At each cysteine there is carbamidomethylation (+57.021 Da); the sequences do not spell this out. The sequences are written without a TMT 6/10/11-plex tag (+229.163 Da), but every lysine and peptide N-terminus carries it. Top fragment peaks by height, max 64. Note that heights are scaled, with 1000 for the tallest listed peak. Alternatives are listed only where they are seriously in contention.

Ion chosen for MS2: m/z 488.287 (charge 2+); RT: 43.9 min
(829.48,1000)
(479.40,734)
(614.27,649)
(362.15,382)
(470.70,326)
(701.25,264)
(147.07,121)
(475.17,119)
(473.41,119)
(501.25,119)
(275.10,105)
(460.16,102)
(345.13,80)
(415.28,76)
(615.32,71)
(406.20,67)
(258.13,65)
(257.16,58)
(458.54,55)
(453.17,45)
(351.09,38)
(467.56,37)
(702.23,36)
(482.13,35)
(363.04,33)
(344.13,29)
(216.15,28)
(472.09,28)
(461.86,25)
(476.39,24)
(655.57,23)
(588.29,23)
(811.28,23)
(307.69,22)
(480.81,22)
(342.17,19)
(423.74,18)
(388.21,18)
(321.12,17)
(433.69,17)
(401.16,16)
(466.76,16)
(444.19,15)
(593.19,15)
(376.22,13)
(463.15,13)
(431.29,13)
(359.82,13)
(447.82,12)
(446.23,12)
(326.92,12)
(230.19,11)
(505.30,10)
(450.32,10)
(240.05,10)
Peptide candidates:
- SALLSQQ [confident]
Mods: only the fixed ones | Theoretical neutral mass: 974.5600 Da | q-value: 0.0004 | Order not fixed by the main ion series: S1-A2
Peaks accounted for:
* 147.07 = y1
* 275.10 = y2
* 362.15 = y3
* 475.17 = y4
* 588.29 = y5
* 501.25 = b3
* 614.27 = b4
* 701.25 = b5
* 829.48 = b6
* 257.16 = y2-H2O
* 258.13 = y2-NH3
* 344.13 = y3-H2O
* 345.13 = y3-NH3
* 473.41 = a3
* 479.40 = precursor-H2O(2+)
* 363.04 = y3 isotope
* 615.32 = b4 isotope
* 702.23 = b5 isotope

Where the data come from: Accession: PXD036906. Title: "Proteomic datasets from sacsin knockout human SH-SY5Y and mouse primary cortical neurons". The sample was obtained from Mus musculus. Proteins were subjected to digestion with trypsin. Tandem mass spectra were obtained by CID. MS2 resolution: low (0.5 m/z tolerance).